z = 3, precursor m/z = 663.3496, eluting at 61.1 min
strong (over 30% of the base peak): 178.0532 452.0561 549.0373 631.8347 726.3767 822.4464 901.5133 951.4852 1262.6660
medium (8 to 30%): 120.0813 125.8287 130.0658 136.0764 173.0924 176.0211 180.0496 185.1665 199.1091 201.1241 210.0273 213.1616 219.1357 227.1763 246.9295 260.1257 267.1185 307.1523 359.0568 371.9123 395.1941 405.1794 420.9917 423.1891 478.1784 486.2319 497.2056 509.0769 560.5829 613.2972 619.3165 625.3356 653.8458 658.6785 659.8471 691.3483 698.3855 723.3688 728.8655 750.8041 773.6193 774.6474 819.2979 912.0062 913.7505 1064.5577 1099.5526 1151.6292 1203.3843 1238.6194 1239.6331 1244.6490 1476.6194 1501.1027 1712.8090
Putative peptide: VIDNNGIPTIEVNYLGEK, 90%
Formula: C88H142N22O30
Calculated monoisotopic mass: 1987.0262 Da
Mass error: +0.4 ppm
Share of listed intensity explained: 33%
Backbone bonds with an ion: 7 of 17
Species: Schizosaccharomyces pombe
Precursor neutral mass: 1987.027 Da
Fragment assignments:
y_11(2+): 631.8347
y_11: 1262.6660
y_8: 951.4852
y_7: 822.4464
b_7: 726.3767
y_6: 723.3688
a_2: 185.1665
y_9: 1064.5577
Y immonium: 136.0764
y_11-H2O: 1244.6490
b_6: 613.2972
y_2-NH3(2+): 130.0658
b_2: 213.1616
a_7: 698.3855

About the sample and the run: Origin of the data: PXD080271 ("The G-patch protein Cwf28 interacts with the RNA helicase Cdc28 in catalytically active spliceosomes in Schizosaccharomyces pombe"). Derived from Schizosaccharomyces pombe. Sample details: strain: h- cwf28-TAP::KanMX4; genotype: Cwf28 C-terminally TAP-tagged; material: tandem affinity purification eluate from cells; treatment: bait: Cwf28-TAP; medium: YE + 5S, 32 °C; extract: tandem affinity purification, tryptic digest. The protein sample was treated with trypsin for digestion. Fragment spectra were generated by HCD and measured on LTQ Orbitrap Elite.